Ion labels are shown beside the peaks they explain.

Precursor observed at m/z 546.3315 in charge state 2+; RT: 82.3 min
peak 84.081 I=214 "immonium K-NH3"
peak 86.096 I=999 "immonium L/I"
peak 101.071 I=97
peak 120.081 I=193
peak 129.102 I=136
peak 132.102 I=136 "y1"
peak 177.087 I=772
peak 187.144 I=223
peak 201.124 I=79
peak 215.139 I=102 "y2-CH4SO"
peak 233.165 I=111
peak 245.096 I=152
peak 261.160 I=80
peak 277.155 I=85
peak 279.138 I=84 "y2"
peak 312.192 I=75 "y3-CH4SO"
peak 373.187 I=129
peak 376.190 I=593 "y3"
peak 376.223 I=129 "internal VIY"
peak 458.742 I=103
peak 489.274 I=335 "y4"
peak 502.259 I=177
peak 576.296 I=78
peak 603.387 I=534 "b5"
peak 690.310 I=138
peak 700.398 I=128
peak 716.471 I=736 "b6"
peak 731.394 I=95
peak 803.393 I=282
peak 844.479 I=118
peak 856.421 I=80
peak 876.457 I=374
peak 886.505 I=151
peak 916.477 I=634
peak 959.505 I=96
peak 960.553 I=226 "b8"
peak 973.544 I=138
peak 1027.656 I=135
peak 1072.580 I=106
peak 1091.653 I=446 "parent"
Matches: {"KVIYVLPM[+15.9949]L": "confident"}
Modified residues: oxidation on M8; Calculated mass: 1090.6460 Da; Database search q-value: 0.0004; Protein: Leucine--tRNA ligase, cytoplasmic (LARS1, Q9P2J5); Protein positions: 370-378; Measured neutral mass: 1090.648 Da; Residues whose order the peaks leave open: K1-V5

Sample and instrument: This sample is of Homo sapiens origin. Sample details: run type: fraction series; strain: SK-N-MC expressing HLA-A*02:01; material: cells; health: Ewing sarcoma; treatment: untreated; extract: HLA class I peptides (bb7.2 immunoprecipitation); fraction: 2. No protease was added before measurement. The data come from Orbitrap Fusion.